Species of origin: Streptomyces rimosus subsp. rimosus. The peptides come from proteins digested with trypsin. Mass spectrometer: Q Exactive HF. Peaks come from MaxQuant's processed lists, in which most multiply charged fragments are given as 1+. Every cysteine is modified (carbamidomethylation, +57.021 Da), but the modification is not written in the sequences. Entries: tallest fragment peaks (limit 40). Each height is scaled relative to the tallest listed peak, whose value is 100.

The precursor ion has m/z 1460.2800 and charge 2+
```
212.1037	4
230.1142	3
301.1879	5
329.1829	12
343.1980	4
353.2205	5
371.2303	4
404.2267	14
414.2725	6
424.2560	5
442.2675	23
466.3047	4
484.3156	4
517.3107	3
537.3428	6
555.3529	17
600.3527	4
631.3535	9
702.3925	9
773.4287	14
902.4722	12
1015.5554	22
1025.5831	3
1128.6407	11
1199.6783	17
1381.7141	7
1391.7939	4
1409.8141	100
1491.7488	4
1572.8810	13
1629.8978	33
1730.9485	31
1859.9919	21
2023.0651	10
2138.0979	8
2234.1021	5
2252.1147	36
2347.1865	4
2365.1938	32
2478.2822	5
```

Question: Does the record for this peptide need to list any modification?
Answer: The answer is no.

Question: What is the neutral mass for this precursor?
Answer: The value is 2918.545 Da, the product of (m/z − 1.00728) and 2.

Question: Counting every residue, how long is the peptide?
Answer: Length: 28 residues.

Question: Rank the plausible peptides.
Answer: ASAVLILNDYETGYPIAILEAANISAAR
Estimated confidence: confident

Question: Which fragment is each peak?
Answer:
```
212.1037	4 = b3-H2O
230.1142	3 = b3
301.1879	5 = a4
329.1829	12 = b4
343.1980	4 = int(ISAA)
353.2205	5 = ?
371.2303	4 = int(SAVL)
404.2267	14 = y4
414.2725	6 = a5
424.2560	5 = b5-H2O
442.2675	23 = b5
466.3047	4 = ?
484.3156	4 = ?
517.3107	3 = y5
537.3428	6 = b6-H2O
555.3529	17 = b6
600.3527	4 = ?
631.3535	9 = y6
702.3925	9 = y7
773.4287	14 = y8
902.4722	12 = y9
1015.5554	22 = y10
1025.5831	3 = ?
1128.6407	11 = y11
1199.6783	17 = y12
1381.7141	7 = ?
1391.7939	4 = y14-H2O
1409.8141	100 = y14
1491.7488	4 = ?
1572.8810	13 = y15
1629.8978	33 = y16
1730.9485	31 = y17
1859.9919	21 = y18
2023.0651	10 = y19
2138.0979	8 = y20
2234.1021	5 = y21-H2O
2252.1147	36 = y21
2347.1865	4 = y22-H2O
2365.1938	32 = y22
2478.2822	5 = y23
```